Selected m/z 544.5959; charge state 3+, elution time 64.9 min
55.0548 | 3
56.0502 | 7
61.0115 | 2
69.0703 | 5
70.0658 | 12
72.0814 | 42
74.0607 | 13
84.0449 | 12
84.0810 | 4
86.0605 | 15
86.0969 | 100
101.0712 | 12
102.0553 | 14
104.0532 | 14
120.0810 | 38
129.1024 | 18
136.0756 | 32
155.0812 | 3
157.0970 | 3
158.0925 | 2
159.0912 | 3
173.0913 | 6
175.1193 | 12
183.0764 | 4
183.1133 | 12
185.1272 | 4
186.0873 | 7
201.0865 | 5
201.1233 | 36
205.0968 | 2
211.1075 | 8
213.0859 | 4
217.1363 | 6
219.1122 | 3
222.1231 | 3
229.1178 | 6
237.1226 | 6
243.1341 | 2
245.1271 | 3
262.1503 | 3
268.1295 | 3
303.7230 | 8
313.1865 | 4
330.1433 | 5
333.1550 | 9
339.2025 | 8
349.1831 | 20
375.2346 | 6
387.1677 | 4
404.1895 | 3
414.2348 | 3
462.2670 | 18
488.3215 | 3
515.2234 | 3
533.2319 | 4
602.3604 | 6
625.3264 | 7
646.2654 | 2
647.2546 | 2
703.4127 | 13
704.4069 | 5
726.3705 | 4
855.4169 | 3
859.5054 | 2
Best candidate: EAFGQMIETYISSR (near certain, 99%)
Modified residues: none; Molecular formula: C71H110N18O24S; Cleavages seen: 9 of 13; Source protein: Probable GTP-binding protein EngB (engB, A0ABN9YQ05); Location: 90-103; Taxon: Fructobacillus tropaeoli; Observed mass: 1630.766 Da; Order not shown by the fragments: E1-A2, F3-Q5, M6-I7
Annotated peaks: 74.0607 = imm. T; 84.0449 = imm. E-H2O; 86.0969 = imm. L/I; 101.0712 = imm. Q; 102.0553 = a1; 104.0532 = imm. M; 120.0810 = imm. F; 136.0756 = imm. Y; 158.0925 = y1-NH3; 173.0913 = a2; 175.1193 = y1; 183.0764 = b2-H2O; 183.1133 = internal-IS-H2O; 186.0873 = internal-GQ; 201.0865 = b2; 201.1233 = internal-IS; 205.0968 = internal-FG; 219.1122 = internal-AF; 243.1341 = internal-IE; 245.1271 = y2-NH3; 262.1503 = y2; 330.1433 = b3-H2O; 333.1550 = internal-FGQ; 349.1831 = y3; 387.1677 = b4-H2O; 404.1895 = internal-AFGQ; 462.2670 = y4; 515.2234 = b5-H2O; 533.2319 = b5; 625.3264 = y5; 646.2654 = b6-H2O; 647.2546 = b6-NH3; 726.3705 = y6; 855.4169 = y7

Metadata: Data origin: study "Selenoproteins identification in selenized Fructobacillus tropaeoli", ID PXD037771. Taxonomy: Fructobacillus tropaeoli. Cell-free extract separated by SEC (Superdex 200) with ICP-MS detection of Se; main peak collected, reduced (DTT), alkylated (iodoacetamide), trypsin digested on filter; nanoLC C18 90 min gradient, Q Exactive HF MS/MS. Sample conditions: strain: CRL 2034; material: cell-free extract; medium: MRSf; time: 24 h growth; extract: size-exclusion chromatography selenium peak fraction, trypsin digest. Enzyme: trypsin. Instrument: Q Exactive HF; fragmentation: HCD.